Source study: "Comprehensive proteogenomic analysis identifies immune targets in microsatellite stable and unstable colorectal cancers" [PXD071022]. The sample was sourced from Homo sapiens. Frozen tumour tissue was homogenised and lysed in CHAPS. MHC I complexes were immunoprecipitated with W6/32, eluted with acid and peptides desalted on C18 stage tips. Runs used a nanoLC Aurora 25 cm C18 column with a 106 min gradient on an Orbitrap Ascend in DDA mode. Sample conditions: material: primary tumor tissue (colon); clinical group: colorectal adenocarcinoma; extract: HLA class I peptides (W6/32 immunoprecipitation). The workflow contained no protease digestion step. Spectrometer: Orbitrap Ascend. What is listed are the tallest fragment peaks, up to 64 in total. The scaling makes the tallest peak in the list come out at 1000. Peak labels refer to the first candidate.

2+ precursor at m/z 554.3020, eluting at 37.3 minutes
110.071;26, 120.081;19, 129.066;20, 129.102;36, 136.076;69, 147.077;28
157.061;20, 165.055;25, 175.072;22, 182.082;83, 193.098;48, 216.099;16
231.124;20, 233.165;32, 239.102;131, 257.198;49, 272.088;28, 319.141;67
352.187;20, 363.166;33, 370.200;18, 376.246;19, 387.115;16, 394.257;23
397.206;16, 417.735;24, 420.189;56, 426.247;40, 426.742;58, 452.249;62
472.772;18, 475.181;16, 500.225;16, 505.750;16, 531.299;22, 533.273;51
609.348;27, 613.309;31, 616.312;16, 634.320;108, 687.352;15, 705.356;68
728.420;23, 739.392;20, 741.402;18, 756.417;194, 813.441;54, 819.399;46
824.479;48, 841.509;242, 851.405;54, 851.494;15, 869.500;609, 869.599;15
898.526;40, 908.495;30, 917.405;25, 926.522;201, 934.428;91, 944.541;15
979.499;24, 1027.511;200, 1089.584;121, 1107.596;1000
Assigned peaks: {"182.082": "y1", "239.102": "y2", "352.187": "y3", "851.405": "y7", "979.499": "y8", "257.198": "b2", "394.257": "b3", "609.348": "b5", "756.417": "b6", "869.500": "b7", "926.522": "b8", "376.246": "b3-H2O", "739.392": "b6-NH3", "370.200": "b6-NH3++", "851.494": "b7-H2O", "426.247": "b7-H2O++", "426.742": "b7-NH3++", "728.420": "a6", "841.509": "a7", "898.526": "a8", "1107.596": "parent", "363.166": "int(SQF)", "500.225": "int(HSQF)", "110.071": "immonium H", "120.081": "immonium F", "136.076": "immonium Y"}
Best match: KKHSQFIGY (firm)
PTMs: none
Molecular formula: C52H78N14O13
Monoisotopic mass: 1106.5873 Da
Bonds covered: 7 of 8
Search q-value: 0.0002
Neutral mass: 1106.589 Da
Residues the ladder does not order: S4-Q5
Likely also present: SSDNATLTHY, 2+, precursor 554.75. Ions: b2 175.072, y2 319.141, y3 420.189, b5 475.181, y4 533.273, y5 634.320, y6 705.356, y7 819.399, y8 934.428